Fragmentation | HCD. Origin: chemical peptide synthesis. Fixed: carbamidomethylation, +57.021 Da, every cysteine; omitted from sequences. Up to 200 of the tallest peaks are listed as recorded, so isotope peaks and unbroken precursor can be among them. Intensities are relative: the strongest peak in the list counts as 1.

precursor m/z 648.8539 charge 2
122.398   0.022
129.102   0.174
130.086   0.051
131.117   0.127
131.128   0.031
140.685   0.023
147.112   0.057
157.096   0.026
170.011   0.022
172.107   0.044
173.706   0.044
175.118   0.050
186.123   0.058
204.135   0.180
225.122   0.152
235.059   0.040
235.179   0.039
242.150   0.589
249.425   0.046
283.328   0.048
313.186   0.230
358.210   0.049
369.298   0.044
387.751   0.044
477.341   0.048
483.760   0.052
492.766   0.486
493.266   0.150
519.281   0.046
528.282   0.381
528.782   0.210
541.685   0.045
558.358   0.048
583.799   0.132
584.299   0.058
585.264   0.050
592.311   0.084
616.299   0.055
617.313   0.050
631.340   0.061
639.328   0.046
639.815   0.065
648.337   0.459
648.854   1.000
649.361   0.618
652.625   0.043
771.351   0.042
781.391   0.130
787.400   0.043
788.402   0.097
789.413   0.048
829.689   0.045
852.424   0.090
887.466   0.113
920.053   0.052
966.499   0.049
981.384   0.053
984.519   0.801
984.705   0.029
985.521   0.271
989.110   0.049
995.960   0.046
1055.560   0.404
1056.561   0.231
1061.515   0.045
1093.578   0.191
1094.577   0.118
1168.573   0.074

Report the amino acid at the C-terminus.
K, lysine.

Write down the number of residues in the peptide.
It contains 13 residues.

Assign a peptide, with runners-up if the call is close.
LQAPVGQRGADGK (99%)

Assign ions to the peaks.
  147.112 y1+
  204.135 y2+
  788.402 y8+
  887.466 y9+
  984.519 y10+
  492.766 y10++
  1055.560 y11+
  528.282 y11++
  592.311 y12++
  242.150 b2+
  313.186 b3+
  1093.578 b11+
  129.102 y1-H2O+
  130.086 y1-NH3+
  186.123 y2-H2O+
  966.499 y10-H2O+
  483.760 y10-H2O++
  519.281 y11-H2O++
  583.799 y12-NH3++
  225.122 b2-NH3+
  648.854 precursor++
  157.096 internal VG
  493.266 y10++ isotope
  528.782 y11++ isotope
  584.299 y12-NH3++ isotope
  649.361 precursor++ isotope
  985.521 y10+ isotope
  1056.561 y11+ isotope
  1094.577 b11+ isotope

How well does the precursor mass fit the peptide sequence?
The mass error is -1.0 ppm, as the calculated m/z is 648.8546.

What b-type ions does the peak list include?
b2, b3 and b11.

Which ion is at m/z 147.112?
m/z 147.112 is due to y1+, that is, the last residue (K), charge 1+.